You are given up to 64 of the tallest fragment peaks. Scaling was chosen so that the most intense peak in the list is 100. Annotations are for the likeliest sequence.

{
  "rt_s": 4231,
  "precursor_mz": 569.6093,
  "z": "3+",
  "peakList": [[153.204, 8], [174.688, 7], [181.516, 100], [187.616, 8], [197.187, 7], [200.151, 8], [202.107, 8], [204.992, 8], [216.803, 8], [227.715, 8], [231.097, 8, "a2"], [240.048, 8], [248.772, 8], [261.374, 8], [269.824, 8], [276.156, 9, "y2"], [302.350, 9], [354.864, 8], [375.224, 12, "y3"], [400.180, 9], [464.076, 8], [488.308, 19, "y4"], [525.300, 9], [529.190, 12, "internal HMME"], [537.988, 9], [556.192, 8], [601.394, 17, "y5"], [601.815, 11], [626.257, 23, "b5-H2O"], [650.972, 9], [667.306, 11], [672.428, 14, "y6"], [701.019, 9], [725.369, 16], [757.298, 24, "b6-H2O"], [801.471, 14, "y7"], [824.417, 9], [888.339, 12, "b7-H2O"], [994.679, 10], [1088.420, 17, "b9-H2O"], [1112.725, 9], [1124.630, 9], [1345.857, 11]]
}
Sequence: EEFTHMMEALLVEK
Chance of being right: 0.90
Also possible: none found
Chemical formula: C75H119N17O24S2
Precursor error: +0.3 ppm
Bond coverage: 6 of 13
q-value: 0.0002
Species: Chlamydomonas reinhardtii
Neutral mass: 1705.806 Da
Order not fixed by the main ion series: E1-M7, E13-K14

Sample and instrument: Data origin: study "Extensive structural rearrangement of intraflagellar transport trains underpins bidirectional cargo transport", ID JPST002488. Sample source (organism): Chlamydomonas reinhardtii. Recorded for this sample: strain: CC-4422 (dhc1b-3, mt+); genotype: dhc1b-3 temperature-sensitive dynein-2 heavy chain mutant; material: cilia; treatment: 34 °C for 10 hours, in situ DSSO cross-linking; medium: Tris-acetate-phosphate (TAP); extract: DSSO cross-linked peptides, size exclusion chromatography fraction; fraction: SEC C4. Proteins were subjected to digestion with trypsin. MS used: Orbitrap Eclipse.